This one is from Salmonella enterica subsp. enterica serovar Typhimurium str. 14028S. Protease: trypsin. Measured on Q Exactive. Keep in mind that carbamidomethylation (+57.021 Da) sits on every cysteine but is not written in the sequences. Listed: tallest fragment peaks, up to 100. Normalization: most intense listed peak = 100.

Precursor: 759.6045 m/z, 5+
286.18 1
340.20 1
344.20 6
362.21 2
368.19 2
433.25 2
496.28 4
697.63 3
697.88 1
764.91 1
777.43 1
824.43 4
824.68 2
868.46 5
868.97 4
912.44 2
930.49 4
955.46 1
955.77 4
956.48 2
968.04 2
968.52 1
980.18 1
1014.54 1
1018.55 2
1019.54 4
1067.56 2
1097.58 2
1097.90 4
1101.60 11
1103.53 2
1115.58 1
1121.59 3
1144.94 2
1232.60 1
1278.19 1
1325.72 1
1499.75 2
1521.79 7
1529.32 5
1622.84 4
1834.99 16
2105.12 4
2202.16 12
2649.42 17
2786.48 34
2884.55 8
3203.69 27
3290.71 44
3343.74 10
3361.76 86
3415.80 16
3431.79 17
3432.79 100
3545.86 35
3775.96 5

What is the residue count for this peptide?
35 residues long.

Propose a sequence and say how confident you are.
FTIAASFGNVHGVYKPGNVVLTPTILRDSQDYVSK
Reliability: very strong
Other possibilities: none in contention

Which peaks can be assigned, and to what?
496.28 -> y_4; 1521.79 -> y_13; 1622.84 -> y_14; 868.46 -> y_15²⁺; 1834.99 -> y_16; 2105.12 -> y_19; 2202.16 -> y_20; 1101.60 -> y_20²⁺; 777.43 -> y_21³⁺; 2649.42 -> y_24; 2786.48 -> y_25; 1019.54 -> y_28³⁺; 3203.69 -> y_29; 3290.71 -> y_30; 1097.58 -> y_30³⁺; 3361.76 -> y_31; 3432.79 -> y_32; 1144.94 -> y_32³⁺; 3545.86 -> y_33; 362.21 -> b_3; 433.25 -> b_4; 824.43 -> b_24³⁺; 3343.74 -> y_31-H2O; 3415.80 -> y_32-NH3; 344.20 -> b_3-H2O; 286.18 -> TIA internal; 368.19 -> PGNV internal

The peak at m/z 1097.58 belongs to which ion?
m/z 1097.58 is labelled y_30³⁺, which refers to the last 30 residues (SFGNVHGVYKPGNVVLTPTILRDSQDYVSK), charge 3+.